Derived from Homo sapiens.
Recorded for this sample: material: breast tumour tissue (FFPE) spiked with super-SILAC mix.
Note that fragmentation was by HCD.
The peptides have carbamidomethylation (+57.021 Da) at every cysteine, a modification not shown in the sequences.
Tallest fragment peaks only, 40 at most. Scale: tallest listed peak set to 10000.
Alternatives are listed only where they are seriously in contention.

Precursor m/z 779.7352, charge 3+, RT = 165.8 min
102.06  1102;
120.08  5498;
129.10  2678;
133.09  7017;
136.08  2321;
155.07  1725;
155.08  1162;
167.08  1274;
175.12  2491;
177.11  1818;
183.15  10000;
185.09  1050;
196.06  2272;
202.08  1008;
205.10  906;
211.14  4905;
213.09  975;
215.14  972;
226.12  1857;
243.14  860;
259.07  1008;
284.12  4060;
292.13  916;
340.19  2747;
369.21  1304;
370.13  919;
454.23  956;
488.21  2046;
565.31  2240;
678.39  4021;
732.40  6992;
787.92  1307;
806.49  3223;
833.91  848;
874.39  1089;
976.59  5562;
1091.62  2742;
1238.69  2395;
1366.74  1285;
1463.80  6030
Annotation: y1 at 175.12, y4 at 565.31, y5 at 678.39, y6 at 806.49, y8 at 976.59, y9 at 1091.62, y10 at 1238.69, y12 at 1366.74, y13 at 1463.80, y13^2 at 732.40, b2 at 211.14, b3 at 340.19, b4 at 454.23, b8 at 874.39, y14-H2O^2 at 787.92, a2 at 183.15, internal PG at 155.08, internal NS at 202.08, internal GF at 205.10, internal LE-CO at 215.14, internal PGA at 226.12, internal LE at 243.14, internal EPG at 284.12, internal SGF at 292.13, internal PGAFD at 488.21, imm(E) at 102.06, imm(F) at 120.08, imm(Y) at 136.08
Candidate: PLENSGFEPGAFDGLKLNYLR
How sure: confident
Not ruled out: -
From protein: Biglycan (BGN, P21810) | Residues: 194-214 | Species: Homo sapiens | Stretches of unproven order: P1-L2, S5-E8, G10-A11, G14-L15, N18-L20